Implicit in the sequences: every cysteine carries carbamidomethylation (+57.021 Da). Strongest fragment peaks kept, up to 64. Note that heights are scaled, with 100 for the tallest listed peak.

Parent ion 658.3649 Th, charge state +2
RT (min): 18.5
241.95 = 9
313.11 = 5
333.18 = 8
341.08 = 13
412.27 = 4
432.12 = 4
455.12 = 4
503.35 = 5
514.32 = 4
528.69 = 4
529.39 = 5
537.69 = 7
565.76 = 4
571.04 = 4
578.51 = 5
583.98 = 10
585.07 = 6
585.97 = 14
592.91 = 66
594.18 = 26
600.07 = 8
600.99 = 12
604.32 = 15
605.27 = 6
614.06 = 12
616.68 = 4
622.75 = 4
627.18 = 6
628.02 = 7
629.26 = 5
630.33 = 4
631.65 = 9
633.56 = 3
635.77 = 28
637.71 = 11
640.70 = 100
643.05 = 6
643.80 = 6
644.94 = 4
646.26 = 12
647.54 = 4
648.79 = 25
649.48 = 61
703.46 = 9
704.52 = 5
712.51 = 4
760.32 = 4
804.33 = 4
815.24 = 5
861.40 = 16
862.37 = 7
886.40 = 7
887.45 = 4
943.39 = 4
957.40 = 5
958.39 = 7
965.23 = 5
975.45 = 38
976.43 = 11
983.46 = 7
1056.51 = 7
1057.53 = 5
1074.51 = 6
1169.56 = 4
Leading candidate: GALVNGTVTAVDAK (confidence 99%)
Modified residues: none
Calculated monoisotopic mass: 1314.7143 Da
Matched intensity: 39%
Cleavages seen: 10 of 13
From protein: 30S ribosomal protein S1 (rpsA, A0A655UZY3)
Location: 459-472
Organism: Vibrio cholerae
Observed mass: 1314.715 Da
Order not fixed by the main ion series: G1-A2, D12-K14
Ion assignments: precursor-18^2+ = 649.48 | y10 = 975.45 | y12^2+ = 594.18 | y9 = 861.40 | y6 = 604.32 | b4 = 341.08 | y10 isotope = 976.43 | b3 = 241.95 | y7 = 703.46 | y3 = 333.18 | y10-17 = 958.39 | y9 isotope = 862.37 | y11-18 = 1056.51 | b11 = 983.46 | y6 isotope = 605.27 | y11 = 1074.51 | a4 = 313.11 | y7 isotope = 704.52 | y5 = 503.35 | y10-18 = 957.40 | y8 = 804.33 | y4 = 432.12 | b5 = 455.12 | b8 = 712.51

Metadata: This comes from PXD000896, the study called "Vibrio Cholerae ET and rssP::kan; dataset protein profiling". Organism: Vibrio cholerae. Experimental condition: strain: N16961 (El Tor O1); material: culture supernatant; genotype: wild type; medium: LB broth; fraction: gel segment 10. The digest was prepared with trypsin. MS/MS acquired on LTQ Orbitrap Velos. Fragment m/z values are accurate only to about 0.5.